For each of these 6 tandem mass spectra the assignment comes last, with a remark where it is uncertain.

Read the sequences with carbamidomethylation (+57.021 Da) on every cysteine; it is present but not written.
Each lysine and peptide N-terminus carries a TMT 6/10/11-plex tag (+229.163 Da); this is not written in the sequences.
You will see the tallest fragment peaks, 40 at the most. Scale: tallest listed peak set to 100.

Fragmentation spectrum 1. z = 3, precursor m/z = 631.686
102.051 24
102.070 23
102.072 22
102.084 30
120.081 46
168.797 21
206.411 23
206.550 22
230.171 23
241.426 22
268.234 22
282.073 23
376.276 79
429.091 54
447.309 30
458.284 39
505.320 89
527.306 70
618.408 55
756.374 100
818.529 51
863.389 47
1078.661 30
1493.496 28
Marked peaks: none made
ID: no peptide assigned

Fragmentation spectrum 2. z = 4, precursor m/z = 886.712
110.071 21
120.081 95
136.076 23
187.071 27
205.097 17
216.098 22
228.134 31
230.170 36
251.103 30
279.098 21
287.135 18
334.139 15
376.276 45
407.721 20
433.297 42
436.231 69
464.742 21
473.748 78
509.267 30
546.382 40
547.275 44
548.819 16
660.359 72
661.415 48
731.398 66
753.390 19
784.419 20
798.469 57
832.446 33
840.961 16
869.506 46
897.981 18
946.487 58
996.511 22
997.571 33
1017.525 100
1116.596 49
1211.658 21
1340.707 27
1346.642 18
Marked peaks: none made
ID: unknown

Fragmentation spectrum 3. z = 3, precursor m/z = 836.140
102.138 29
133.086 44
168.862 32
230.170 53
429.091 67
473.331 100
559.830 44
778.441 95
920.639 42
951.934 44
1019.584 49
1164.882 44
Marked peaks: [(1019.584, "y7"), (559.830, "y8^2+ +V"), (230.170, "cleaved tag")]
ID: DCYIHLKVSLDKGDR - 0.45; or FTATAGIQVVGDDLTVTNPK as its M+1 isotope - 0.20

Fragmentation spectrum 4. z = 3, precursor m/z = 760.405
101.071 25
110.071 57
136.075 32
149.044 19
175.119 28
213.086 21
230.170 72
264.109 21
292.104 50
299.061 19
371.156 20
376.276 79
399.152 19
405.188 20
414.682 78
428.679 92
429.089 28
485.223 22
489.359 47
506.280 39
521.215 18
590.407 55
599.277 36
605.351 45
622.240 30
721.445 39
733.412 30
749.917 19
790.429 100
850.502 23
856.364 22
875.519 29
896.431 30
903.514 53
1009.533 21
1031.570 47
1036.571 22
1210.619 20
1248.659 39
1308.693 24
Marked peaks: none made
ID: unidentified

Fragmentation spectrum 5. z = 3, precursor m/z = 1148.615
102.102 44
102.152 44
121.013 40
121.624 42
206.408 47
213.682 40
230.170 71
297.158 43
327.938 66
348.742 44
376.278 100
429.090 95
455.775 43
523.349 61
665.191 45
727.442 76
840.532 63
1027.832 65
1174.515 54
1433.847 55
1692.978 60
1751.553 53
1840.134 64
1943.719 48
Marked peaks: none made
ID: unidentified

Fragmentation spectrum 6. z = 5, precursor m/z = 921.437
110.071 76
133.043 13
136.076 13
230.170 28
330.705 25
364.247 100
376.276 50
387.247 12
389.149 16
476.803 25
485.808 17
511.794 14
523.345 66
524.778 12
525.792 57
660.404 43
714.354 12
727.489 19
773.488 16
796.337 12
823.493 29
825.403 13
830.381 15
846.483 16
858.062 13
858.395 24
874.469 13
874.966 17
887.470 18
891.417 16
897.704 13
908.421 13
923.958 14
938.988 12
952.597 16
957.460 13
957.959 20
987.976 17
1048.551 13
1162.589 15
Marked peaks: none made
ID: no confident match

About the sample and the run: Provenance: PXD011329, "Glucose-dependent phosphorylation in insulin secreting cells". The material is from Rattus norvegicus. The enzyme used for digestion was trypsin. Note that the instrument was LTQ Orbitrap Elite.